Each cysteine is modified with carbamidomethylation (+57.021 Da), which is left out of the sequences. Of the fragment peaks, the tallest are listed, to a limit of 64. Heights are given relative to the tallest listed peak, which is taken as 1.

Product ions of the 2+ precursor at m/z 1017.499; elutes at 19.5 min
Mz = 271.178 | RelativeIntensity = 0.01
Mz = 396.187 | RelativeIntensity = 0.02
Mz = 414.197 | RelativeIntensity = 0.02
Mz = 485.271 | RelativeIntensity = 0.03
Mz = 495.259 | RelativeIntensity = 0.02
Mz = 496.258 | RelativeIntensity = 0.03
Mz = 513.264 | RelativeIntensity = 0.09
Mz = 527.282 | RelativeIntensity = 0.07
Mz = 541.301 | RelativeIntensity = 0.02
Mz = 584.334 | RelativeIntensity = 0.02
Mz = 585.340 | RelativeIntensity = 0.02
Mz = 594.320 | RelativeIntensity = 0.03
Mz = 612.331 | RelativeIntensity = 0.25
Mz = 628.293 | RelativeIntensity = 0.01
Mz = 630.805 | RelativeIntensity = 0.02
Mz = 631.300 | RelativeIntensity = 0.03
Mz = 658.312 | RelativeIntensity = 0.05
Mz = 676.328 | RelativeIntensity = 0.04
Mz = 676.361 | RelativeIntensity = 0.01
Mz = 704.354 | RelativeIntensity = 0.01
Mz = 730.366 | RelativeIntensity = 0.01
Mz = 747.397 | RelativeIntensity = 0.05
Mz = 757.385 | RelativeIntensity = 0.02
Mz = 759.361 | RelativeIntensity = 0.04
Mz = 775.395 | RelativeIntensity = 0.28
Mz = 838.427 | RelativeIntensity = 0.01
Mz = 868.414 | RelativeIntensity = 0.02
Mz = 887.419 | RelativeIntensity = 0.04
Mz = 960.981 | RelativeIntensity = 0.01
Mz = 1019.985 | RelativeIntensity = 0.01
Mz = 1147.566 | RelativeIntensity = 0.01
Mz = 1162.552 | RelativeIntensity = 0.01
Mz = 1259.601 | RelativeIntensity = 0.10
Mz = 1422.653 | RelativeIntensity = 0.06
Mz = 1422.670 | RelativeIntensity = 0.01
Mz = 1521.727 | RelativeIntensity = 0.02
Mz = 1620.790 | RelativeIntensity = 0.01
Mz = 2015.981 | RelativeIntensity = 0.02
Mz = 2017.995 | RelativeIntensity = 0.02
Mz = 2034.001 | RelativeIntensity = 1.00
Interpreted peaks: 658.312 y6, 759.361 y7, 887.419 y8, 1162.552 y11, 1259.601 y12, 1422.670 y13, 1521.727 y14, 1620.790 y15, 868.414 y16++, 414.197 b5, 513.264 b6, 612.331 b7, 775.395 b8, 1147.566 b12, 396.187 b5-H2O, 495.259 b6-H2O, 594.320 b7-H2O, 757.385 b8-H2O, 485.271 a6, 584.334 a7, 747.397 a8
Interpretation: AGGLDVVYPAGFQTPEDAAR (strong)
Formula: C90H136N24O30 | Calculated monoisotopic mass: 2032.9854 Da | Share of listed intensity explained: 44% | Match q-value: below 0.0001 | From protein: Methylmalonyl-CoA mutase (Amuc_1984, B2UNS9) | Protein's organism: Akkermansia muciniphila

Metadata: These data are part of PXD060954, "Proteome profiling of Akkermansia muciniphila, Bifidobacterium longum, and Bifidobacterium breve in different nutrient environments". organism=Akkermansia muciniphila ATCC BAA-835. Sample conditions: strain: ATCC BAA-835; treatment: monoculture; medium: BHI base medium; material: cell pellet; time: 24 h. The protein sample was treated with trypsin for digestion. Spectra were acquired on timsTOF Pro.